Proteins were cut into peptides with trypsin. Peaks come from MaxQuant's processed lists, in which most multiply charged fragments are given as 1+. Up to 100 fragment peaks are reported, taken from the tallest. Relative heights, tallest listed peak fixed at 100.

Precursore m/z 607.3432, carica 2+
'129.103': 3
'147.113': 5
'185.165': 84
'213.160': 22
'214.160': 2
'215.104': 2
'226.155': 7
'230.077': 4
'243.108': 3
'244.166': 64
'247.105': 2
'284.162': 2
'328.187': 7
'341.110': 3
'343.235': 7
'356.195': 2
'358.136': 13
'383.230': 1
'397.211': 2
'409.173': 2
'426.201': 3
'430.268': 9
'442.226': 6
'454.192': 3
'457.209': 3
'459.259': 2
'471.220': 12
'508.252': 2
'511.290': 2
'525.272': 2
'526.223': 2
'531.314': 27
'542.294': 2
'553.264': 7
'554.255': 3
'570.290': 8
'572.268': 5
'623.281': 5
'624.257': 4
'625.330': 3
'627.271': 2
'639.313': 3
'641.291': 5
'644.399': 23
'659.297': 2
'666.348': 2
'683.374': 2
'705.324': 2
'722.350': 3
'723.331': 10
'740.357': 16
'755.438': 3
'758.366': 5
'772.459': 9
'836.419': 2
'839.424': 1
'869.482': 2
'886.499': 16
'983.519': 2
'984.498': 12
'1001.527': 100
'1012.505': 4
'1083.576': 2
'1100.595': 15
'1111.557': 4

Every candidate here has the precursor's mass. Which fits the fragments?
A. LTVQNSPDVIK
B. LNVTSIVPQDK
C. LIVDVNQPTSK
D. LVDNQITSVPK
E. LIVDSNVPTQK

Option D: LVDNQITSVPK. Matched b and y ions stand at 2 for A, 2 for B, 2 for C, 15 for D and 2 for E.

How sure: 99%
Identified fragments: 129.10 = y(1)-H2O | 147.11 = y(1) | 185.17 = a(2) | 213.16 = b(2) | 215.10 = internal VD | 226.16 = y(2)-H2O | 230.08 = internal DN | 243.11 = internal NQ | 244.17 = y(2) | 284.16 = internal SVP | 328.19 = b(3) | 343.24 = y(3) | 356.20 = internal NQI | 358.14 = internal DNQ | 430.27 = y(4) | 442.23 = b(4) | 471.22 = internal DNQI | 531.31 = y(5) | 542.29 = y(10)-NH3 2+ | 553.26 = b(5)-NH3 | 570.29 = b(5) | 644.40 = y(6) | 666.35 = b(6)-NH3 | 683.37 = b(6) | 755.44 = y(7)-NH3 | 772.46 = y(7) | 869.48 = y(8)-NH3 | 886.50 = y(8) | 983.52 = y(9)-H2O | 984.50 = y(9)-NH3 | 1001.53 = y(9) | 1083.58 = y(10)-NH3 | 1100.60 = y(10)